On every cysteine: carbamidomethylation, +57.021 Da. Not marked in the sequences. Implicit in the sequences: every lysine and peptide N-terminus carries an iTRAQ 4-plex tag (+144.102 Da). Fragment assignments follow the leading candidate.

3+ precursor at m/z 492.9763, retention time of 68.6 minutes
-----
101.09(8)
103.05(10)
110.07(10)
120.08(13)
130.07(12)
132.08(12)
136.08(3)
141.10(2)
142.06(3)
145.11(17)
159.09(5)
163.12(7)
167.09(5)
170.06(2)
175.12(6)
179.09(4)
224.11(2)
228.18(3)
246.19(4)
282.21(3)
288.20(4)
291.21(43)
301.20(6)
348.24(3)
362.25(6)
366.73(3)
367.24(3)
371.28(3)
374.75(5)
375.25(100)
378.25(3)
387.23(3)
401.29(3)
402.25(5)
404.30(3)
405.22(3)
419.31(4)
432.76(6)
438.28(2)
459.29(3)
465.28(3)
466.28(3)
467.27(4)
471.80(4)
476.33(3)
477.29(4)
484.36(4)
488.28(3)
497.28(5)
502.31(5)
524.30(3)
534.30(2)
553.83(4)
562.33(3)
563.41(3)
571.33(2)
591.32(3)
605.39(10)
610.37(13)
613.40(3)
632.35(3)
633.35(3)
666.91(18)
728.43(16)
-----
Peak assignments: 291.21 y1, 563.41 y2, 282.21 y2++, 375.25 y3++, 432.76 y4++, 497.28 y5++, 553.83 y6++, 610.37 y7++, 371.28 b2, 484.36 b3, 613.40 b4, 728.43 b5, 366.73 y3-NH3++, 488.28 y5-H2O++, 459.29 internal-WK, 159.09 imm(W), 145.11 tag ion
Candidate: ILIEDWKK
Match confidence: confident, 99%
Monoisotopic mass: 1475.9077 Da | Precursor error: -0.4 ppm | Backbone bonds with an ion: 7 of 7 | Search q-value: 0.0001 | Protein: Glucosidase 2 subunit beta (PRKCSH, P14314) | Species: Homo sapiens

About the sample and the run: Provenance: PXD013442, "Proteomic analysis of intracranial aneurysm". organism=Homo sapiens. Sample details: material: brain vessel tissue; groups in itraq mix: control and three intracranial aneurysm subgroups (pooled). The proteins underwent trypsin digestion. Run on LTQ Orbitrap, fragmented with HCD.